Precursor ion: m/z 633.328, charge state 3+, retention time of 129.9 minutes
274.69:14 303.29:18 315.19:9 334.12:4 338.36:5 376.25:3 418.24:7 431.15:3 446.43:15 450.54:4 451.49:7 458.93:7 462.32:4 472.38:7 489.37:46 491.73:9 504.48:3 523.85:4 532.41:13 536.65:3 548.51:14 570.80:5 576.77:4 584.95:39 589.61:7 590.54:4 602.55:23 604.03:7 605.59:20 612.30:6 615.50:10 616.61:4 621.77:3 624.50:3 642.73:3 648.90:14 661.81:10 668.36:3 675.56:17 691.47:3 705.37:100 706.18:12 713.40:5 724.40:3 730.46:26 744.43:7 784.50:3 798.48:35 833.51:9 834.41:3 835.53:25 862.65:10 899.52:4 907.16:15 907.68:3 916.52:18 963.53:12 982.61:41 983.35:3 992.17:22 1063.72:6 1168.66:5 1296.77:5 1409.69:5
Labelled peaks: 303.29 is y2 +QR, 489.37 is y3 +W, 602.55 is y4 +I, 730.46 is y5 +Q, 916.52 is y6 +W, 458.93 is y6(2+), 1063.72 is y7 +F, 532.41 is y7(2+), 612.30 is y8(2+) +C(cam), 675.56 is b4, 835.53 is b5 +C(cam), 982.61 is b6 +F, 491.73 is b6(2+), 1168.66 is b7 +W, 584.95 is b7(2+), 1296.77 is b8 +Q, 648.90 is b8(2+), 1409.69 is b9 +I, 705.37 is b9(2+), 798.48 is b10(2+) +W, 862.65 is b11(2+) +Q, 472.38 is y3-NH3, 713.40 is y5-NH3, 899.52 is y6-NH3
Candidate: (tmtpro)-LDAAC(cam)FWQIWQR (very strong)
Mods: a TMTpro tag on the N-terminus and carbamidomethylation on C5 | Molecular formula: C82[13C]7H129N21[15N]2O21S | Monoisotopic mass: 1896.9630 Da | Intensity explained: 64% | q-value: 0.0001 | Protein's organism: Mus musculus | Residues the ladder does not order: L1-A4

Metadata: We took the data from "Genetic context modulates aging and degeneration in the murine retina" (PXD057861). Species sampled: Mus musculus. Proteomics part of a multi-omics study of retinal aging across nine genetically diverse mouse strains (C57BL/6J, 129S1/SvImJ, NZO/HlLtJ, WSB/EiJ, CAST/EiJ, PWK/PhJ, NOD/ShiLtJ, A/J, BALB/cJ) at 4, 12 and 18+ months in both sexes. Retinal samples were randomized into TMTpro 16-plex multiplexes with a pooled carrier channel, so each run mixes strains and ages. Experimental condition: material: retina; mixed conditions: nine mouse strains at 4, 12 and 18 months, both sexes, plus pooled carrier channel. Protease for the digest: trypsin. MS instrument: Orbitrap Eclipse | fragmentation: CID. MS2 resolution: low (0.5 m/z tolerance).